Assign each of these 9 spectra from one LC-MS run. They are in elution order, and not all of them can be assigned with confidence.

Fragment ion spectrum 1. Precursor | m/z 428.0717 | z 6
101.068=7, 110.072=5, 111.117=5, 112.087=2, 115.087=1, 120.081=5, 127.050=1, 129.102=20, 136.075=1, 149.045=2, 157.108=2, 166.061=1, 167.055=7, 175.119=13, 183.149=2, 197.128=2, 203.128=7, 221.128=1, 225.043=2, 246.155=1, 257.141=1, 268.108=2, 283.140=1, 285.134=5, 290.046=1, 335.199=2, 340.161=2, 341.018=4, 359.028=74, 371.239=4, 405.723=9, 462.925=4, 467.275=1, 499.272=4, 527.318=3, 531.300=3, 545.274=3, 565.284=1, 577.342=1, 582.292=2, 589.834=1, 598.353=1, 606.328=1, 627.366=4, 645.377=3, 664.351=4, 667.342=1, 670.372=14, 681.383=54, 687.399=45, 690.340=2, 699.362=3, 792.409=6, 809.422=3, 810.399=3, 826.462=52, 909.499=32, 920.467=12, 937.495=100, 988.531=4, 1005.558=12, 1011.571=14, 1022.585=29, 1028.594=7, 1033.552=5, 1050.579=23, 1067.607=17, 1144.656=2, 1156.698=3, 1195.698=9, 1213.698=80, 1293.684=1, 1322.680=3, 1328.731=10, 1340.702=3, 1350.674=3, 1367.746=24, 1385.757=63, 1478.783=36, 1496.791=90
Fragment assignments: 112.087 = immonium R-17, 129.102 = a(2), 157.108 = y(1)-18, 175.119 = y(1), 335.199 = y(5)-18^2+, 499.272 = int(DRRA), 531.300 = y(4), 589.834 = b(10)^2+, 598.353 = y(10)-18^2+, 664.351 = b(6)-17, 667.342 = b(12)-17^2+, 670.372 = y(5)-17, 681.383 = b(6), 687.399 = y(5), 792.409 = b(7)-17, 809.422 = b(7), 909.499 = a(8), 920.467 = b(8)-17, 937.495 = b(8), 1011.571 = y(8)-17, 1022.585 = a(9), 1028.594 = y(8), 1033.552 = b(9)-17, 1050.579 = b(9), 1156.698 = y(9), 1195.698 = y(10)-18, 1213.698 = y(10), 1328.731 = y(11), 1350.674 = b(12), 1367.746 = y(12)-18, 1385.757 = y(12), 1496.791 = y(13)-17
Sequence: VGRRPDQQLQGDGKLIDRRAER, probability 99%

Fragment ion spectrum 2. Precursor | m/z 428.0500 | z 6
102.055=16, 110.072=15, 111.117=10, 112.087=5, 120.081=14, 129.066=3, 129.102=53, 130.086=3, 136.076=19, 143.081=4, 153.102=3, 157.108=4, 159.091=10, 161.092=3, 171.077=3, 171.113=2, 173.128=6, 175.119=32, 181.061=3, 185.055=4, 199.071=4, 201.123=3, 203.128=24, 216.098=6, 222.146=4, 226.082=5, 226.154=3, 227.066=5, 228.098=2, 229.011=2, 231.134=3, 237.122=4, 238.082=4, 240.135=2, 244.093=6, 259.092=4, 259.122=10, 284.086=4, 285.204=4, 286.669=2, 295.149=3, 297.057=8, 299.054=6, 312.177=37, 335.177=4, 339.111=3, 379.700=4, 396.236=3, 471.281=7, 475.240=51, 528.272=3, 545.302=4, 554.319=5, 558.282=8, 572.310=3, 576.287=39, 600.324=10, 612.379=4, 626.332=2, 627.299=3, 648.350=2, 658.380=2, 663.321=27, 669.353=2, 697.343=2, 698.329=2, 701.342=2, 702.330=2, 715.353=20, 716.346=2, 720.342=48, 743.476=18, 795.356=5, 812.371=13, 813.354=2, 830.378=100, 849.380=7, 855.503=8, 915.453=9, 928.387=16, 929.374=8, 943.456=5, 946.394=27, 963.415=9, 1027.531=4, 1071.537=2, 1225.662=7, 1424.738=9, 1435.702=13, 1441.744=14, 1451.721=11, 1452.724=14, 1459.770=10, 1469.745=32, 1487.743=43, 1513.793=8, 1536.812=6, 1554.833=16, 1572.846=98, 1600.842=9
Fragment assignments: 102.055 = immonium E, 110.072 = immonium H, 112.087 = immonium R-17, 136.076 = immonium Y, 157.108 = y(1)-18, 159.091 = immonium W, 173.128 = int(SI-28), 175.119 = y(1), 201.123 = int(SI), 216.098 = int(NE-28), 226.082 = int(NE-18), 244.093 = int(NE), 285.204 = b(2), 295.149 = y(2)-17, 312.177 = y(2), 471.281 = b(3), 475.240 = y(3), 558.282 = y(4)-18, 572.310 = b(14)^3+, 576.287 = y(4), 600.324 = b(4), 648.350 = b(10)-18^2+, 663.321 = y(5), 697.343 = b(5)-18, 698.329 = y(18)^3+, 702.330 = y(6)-18, 715.353 = b(5), 720.342 = y(6), 812.371 = b(6)-18, 813.354 = b(6)-17, 830.378 = b(6), 849.380 = y(7), 943.456 = b(7), 946.394 = y(8)-17, 963.415 = y(8), 1459.770 = a(12), 1469.745 = b(12)-18, 1487.743 = b(12), 1572.846 = a(13), 1600.842 = b(13)
Sequence: RKWEDDLKKNSSINEGSTYHR, probability 99%

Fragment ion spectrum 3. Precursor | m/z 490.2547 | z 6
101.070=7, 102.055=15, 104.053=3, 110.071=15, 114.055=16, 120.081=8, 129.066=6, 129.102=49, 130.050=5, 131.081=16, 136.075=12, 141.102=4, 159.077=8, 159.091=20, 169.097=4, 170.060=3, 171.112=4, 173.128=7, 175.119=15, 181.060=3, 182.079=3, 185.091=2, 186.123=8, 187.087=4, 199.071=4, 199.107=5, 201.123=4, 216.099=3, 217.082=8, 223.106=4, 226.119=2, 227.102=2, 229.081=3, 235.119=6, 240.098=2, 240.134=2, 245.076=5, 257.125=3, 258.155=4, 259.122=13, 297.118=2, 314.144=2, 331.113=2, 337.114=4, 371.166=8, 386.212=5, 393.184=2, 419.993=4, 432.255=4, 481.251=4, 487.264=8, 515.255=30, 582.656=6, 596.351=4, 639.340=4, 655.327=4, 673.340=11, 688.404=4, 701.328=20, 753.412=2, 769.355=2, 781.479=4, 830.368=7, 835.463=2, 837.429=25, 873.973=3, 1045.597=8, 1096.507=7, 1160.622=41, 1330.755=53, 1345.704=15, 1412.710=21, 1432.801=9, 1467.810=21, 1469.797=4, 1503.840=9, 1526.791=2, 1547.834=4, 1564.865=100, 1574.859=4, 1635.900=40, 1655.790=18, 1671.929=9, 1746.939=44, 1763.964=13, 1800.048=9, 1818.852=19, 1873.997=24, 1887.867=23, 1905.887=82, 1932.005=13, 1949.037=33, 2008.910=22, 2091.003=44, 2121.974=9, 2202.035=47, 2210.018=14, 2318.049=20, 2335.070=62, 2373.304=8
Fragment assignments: 101.070 = immonium Q, 102.055 = immonium E, 110.071 = immonium H, 120.081 = immonium F, 159.091 = immonium W, 175.119 = y(1), 216.099 = int(SAG), 257.125 = int(AGQ), 258.155 = b(2), 314.144 = int(GQQ), 386.212 = b(3), 432.255 = y(3), 515.255 = b(4), 673.340 = a(5), 688.404 = y(5), 701.328 = b(5), 830.368 = b(6), 873.973 = y(14)-17^2+, 1330.755 = y(10), 1467.810 = y(11), 1547.834 = y(12)-17, 1564.865 = y(12), 1635.900 = y(13), 1746.939 = y(14)-17, 1763.964 = y(14), 1873.997 = y(15)-18, 1932.005 = y(16)-17, 1949.037 = y(16)
Sequence: TRQEWESAGQQAPHPREIFKQKER, probability 99%

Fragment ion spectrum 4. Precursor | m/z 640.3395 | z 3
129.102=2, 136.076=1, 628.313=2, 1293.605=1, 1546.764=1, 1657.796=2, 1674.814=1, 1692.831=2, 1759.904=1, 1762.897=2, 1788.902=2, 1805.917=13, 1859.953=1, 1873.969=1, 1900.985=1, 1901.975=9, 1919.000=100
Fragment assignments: 136.076 = immonium Y, 628.313 = b(7), 1293.605 = b(13), 1546.764 = b(15), 1657.796 = b(16)-17, 1674.814 = b(16), 1762.897 = y(17), 1919.000 = parent
Sequence: RGASQAGMTGYGRPRQII, probability 90%

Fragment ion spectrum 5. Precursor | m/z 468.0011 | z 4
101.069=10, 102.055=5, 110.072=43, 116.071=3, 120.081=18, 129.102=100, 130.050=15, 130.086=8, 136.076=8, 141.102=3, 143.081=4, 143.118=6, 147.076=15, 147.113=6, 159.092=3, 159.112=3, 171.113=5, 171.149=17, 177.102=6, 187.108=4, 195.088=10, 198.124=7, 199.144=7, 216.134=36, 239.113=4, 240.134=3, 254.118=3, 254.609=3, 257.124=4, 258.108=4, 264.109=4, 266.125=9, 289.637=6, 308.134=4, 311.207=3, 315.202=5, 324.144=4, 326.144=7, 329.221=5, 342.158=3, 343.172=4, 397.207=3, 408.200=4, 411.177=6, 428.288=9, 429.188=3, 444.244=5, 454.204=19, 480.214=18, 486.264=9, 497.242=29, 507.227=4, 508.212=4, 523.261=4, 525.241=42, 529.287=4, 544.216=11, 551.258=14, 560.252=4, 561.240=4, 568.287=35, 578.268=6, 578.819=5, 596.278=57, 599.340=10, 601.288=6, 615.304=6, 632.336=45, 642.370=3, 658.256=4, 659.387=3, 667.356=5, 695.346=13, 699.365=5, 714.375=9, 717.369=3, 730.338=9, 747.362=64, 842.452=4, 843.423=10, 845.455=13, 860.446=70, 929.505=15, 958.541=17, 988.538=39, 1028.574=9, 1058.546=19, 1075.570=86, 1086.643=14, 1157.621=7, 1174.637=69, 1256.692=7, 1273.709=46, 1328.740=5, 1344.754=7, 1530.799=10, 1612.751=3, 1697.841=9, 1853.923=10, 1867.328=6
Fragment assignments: 102.055 = immonium E, 110.072 = immonium H, 130.050 = y(1)-17, 143.081 = int(AA), 143.118 = int(AV-28), 147.076 = y(1), 159.112 = int(VS-28), 171.113 = int(AV), 171.149 = int(VV-28), 187.108 = int(VS), 198.124 = int(SK-18), 199.144 = int(VV), 216.134 = int(SK), 239.113 = int(TH), 254.118 = b(5)-18^2+, 254.609 = b(5)-17^2+, 258.108 = y(2)-18, 266.125 = int(HQ), 289.637 = b(6)-18^2+, 308.134 = b(3)-18, 311.207 = int(SKI-18), 315.202 = int(VSK), 326.144 = b(3), 329.221 = int(SKI), 408.200 = int(HQAA), 428.288 = int(VSKI), 444.244 = int(SKID), 454.204 = b(4), 486.264 = y(8)-17^2+, 497.242 = a(5), 507.227 = b(5)-18, 508.212 = b(5)-17, 525.241 = b(5), 529.287 = y(9)-18^2+, 568.287 = a(6), 578.268 = b(6)-18, 578.819 = y(10)-18^2+, 596.278 = b(6), 615.304 = y(5)-17, 632.336 = y(5), 667.356 = a(7), 695.346 = b(7), 730.338 = y(6)-17, 747.362 = y(6), 843.423 = y(7)-17, 860.446 = y(7), 988.538 = y(8), 1058.546 = y(9)-17, 1075.570 = y(9), 1157.621 = y(10)-17, 1174.637 = y(10), 1256.692 = y(11)-17, 1273.709 = y(11), 1344.754 = y(12)
Sequence: STHQAAVVSKIDSRLEQ, probability 99%

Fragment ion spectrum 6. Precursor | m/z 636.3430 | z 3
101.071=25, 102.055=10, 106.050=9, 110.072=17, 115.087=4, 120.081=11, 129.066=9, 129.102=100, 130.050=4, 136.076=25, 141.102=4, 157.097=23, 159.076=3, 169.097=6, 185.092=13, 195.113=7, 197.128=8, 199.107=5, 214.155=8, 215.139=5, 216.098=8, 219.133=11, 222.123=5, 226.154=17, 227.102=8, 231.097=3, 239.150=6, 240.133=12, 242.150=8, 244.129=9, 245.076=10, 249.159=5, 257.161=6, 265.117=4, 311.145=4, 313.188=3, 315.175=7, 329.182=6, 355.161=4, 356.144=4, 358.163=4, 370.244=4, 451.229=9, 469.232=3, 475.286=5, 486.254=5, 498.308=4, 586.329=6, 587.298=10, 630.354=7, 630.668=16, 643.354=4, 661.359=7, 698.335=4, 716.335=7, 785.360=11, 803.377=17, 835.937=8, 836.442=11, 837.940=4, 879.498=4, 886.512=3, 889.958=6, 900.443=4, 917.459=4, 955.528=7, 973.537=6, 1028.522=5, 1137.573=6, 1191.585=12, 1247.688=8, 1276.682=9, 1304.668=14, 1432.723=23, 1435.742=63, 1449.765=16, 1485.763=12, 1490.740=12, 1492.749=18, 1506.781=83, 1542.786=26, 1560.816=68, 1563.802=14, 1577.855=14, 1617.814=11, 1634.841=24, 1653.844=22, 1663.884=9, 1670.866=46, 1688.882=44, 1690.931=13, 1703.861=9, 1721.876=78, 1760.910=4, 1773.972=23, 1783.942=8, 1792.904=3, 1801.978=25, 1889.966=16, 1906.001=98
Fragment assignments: 101.071 = immonium Q, 102.055 = immonium E, 106.050 = y(1), 136.076 = immonium Y, 219.133 = y(2), 227.102 = b(2)-17, 244.129 = b(2), 313.188 = int(SPK), 329.182 = y(3)-18, 355.161 = b(3)-18, 356.144 = b(3)-17, 358.163 = int(DEL), 370.244 = int(IQK), 469.232 = b(4)-17, 475.286 = y(4), 486.254 = b(4), 587.298 = b(5), 630.354 = int(PKYIQ), 630.668 = parent-17^3+, 698.335 = b(6)-18, 716.335 = b(6), 785.360 = b(7)-18, 803.377 = b(7), 835.937 = b(14)-18^2+, 836.442 = b(14)-18^2+ iso1, 879.498 = y(7), 889.958 = y(15)^2+, 1028.522 = b(9), 1191.585 = b(10), 1276.682 = a(11), 1304.668 = b(11), 1432.723 = b(12), 1560.816 = b(13), 1663.884 = y(14), 1670.866 = b(14)-18, 1688.882 = b(14), 1760.910 = y(15)-18, 1773.972 = a(15), 1783.942 = b(15)-18, 1801.978 = b(15)
Sequence: KDELTESPKYIQKQIS, probability 99%

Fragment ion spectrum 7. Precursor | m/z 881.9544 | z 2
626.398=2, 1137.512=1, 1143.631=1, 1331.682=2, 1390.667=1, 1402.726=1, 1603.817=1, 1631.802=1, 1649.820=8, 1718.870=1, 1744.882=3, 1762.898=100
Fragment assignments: 626.398 = y(5), 1137.512 = b(12), 1143.631 = y(10)-17, 1331.682 = y(12)-17, 1390.667 = b(14), 1402.726 = y(13)-17, 1603.817 = a(16), 1631.802 = b(16), 1762.898 = parent
Sequence: GASQAGMTGYGRPRQII, probability 60%

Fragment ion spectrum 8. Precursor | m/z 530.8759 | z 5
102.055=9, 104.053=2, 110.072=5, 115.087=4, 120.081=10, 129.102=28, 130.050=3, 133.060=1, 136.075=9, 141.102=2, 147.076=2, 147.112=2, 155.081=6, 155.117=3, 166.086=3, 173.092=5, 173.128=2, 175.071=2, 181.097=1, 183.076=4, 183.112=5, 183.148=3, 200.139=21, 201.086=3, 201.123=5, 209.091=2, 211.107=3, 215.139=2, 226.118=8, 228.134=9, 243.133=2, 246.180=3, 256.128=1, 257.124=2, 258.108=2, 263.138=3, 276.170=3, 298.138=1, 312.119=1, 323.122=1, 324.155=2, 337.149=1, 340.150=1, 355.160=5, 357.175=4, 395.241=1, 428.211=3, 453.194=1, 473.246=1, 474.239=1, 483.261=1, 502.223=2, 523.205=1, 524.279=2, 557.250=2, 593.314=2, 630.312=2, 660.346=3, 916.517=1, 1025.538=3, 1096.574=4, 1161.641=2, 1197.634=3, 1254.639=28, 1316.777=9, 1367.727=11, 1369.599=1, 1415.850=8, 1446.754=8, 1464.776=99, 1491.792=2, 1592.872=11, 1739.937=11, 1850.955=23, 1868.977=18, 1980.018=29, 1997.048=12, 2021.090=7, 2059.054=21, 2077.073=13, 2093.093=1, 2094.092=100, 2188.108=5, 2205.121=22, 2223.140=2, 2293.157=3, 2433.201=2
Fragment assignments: 102.055 = immonium E, 110.072 = immonium H, 120.081 = immonium F, 155.081 = int(TA-18), 166.086 = y(1), 173.092 = int(TA), 183.076 = int(EA-18), 200.139 = a(2), 201.086 = int(EA), 211.107 = b(2)-17, 215.139 = int(LE-28), 226.118 = int(PQ), 228.134 = b(2), 243.133 = int(LE), 258.108 = int(QE), 263.138 = y(2), 276.170 = int(FK), 298.138 = int(AEP), 337.149 = int(EPQ-18), 340.150 = b(3)-17, 355.160 = int(EPQ), 357.175 = b(3), 428.211 = b(4), 557.250 = b(5), 1025.538 = y(8), 1096.574 = y(9), 1197.634 = y(10), 1254.639 = y(11), 1367.727 = y(12), 1446.754 = y(13)-18, 1464.776 = y(13), 1592.872 = y(14), 1739.937 = y(15), 1850.955 = y(16)-18, 1868.977 = y(16), 1980.018 = y(17)-17, 1997.048 = y(17), 2077.073 = y(18)-17, 2094.092 = y(18), 2205.121 = y(19)-18, 2223.140 = y(19)
Sequence: NLEAEPQEFKPIGTAHNRRAQPF, probability 99%

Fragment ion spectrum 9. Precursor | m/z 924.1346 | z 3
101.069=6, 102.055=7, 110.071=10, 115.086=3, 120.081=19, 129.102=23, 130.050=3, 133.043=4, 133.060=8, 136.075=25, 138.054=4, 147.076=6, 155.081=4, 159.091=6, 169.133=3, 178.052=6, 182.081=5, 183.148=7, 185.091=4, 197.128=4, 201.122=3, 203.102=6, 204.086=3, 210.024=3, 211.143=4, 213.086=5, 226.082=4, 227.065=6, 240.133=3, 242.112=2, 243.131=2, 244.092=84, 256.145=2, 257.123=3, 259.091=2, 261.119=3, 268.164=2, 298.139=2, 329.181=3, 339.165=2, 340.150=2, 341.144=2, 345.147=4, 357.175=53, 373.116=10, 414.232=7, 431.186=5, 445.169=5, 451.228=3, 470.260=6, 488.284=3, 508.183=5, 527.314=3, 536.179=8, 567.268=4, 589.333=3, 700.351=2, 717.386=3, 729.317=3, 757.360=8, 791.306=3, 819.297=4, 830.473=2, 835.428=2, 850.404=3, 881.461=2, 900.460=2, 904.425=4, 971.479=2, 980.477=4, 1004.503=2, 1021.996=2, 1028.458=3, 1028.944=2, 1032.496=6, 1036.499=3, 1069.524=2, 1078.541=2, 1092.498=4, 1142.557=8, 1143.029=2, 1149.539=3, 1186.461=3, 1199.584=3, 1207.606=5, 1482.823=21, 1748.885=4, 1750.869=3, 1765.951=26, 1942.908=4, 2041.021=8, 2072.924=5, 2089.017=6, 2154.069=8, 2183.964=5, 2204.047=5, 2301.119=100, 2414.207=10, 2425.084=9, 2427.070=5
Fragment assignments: 102.055 = immonium E, 130.050 = y(1)-17, 133.043 = immonium C(cam), 136.075 = immonium Y, 147.076 = y(1), 159.091 = immonium W, 183.148 = int(LP-28), 185.091 = int(PD-28), 211.143 = int(LP), 213.086 = int(PD), 226.082 = b(2)-18, 227.065 = b(2)-17, 244.092 = b(2), 261.119 = y(2), 298.139 = int(PAE), 329.181 = a(3), 339.165 = b(3)-18, 340.150 = b(3)-17, 357.175 = b(3), 373.116 = int(PDC(+57.02)), 470.260 = b(4), 488.284 = y(4), 536.179 = int(PDC(+57.02)Y), 589.333 = y(5), 717.386 = y(6), 830.473 = y(7), 1142.557 = y(19)-17^2+, 1207.606 = y(20)^2+, 1482.823 = y(13), 1765.951 = y(15), 2301.119 = y(19), 2414.207 = y(20)
Sequence: DQILPDC(+57.02)YPWPAEVQKIQTKVNQ, probability 99%

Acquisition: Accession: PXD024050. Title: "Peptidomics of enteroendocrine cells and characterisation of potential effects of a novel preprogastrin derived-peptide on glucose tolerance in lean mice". The sample comes from Mus musculus. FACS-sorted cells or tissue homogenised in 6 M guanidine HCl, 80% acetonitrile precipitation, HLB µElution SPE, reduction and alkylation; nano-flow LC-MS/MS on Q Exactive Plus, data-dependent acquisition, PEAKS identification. No protease was used to prepare these peptides.